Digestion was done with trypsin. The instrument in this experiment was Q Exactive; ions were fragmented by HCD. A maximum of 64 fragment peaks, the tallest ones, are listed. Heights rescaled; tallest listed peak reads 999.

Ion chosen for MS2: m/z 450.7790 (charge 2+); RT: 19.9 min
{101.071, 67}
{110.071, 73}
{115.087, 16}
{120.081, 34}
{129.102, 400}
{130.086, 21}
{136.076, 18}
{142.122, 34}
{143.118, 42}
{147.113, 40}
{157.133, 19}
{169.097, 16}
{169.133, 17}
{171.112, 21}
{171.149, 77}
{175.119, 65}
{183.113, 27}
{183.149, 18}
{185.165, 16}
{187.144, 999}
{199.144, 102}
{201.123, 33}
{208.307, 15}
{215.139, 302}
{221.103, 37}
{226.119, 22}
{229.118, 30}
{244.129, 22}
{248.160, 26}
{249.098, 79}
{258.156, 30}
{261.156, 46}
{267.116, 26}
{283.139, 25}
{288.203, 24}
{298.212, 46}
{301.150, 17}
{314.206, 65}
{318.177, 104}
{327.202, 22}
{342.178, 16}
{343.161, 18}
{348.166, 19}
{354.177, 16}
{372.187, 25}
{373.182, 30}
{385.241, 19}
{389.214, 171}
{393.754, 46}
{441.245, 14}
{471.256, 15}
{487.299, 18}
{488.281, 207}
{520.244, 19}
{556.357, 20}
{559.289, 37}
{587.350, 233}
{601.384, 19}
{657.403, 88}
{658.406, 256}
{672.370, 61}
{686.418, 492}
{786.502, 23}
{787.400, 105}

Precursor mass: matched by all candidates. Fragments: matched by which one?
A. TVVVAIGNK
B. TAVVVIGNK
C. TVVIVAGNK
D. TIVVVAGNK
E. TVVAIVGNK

Answer: D

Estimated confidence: secure
Marked peaks: 129.102 [y1-H2O]; 130.086 [y1-NH3]; 143.118 [internal VA-CO]; 147.113 [y1]; 171.112 [internal VA]; 171.149 [internal VV-CO]; 187.144 [a2]; 199.144 [internal VV]; 215.139 [b2]; 244.129 [y2-NH3]; 261.156 [y2]; 298.212 [internal VVV]; 301.150 [y3-NH3]; 314.206 [b3]; 318.177 [y3]; 327.202 [internal VVAG]; 342.178 [internal VAGN]; 372.187 [y4-NH3]; 389.214 [y4]; 471.256 [y5-NH3]; 488.281 [y5]; 587.350 [y6]; 686.418 [y7]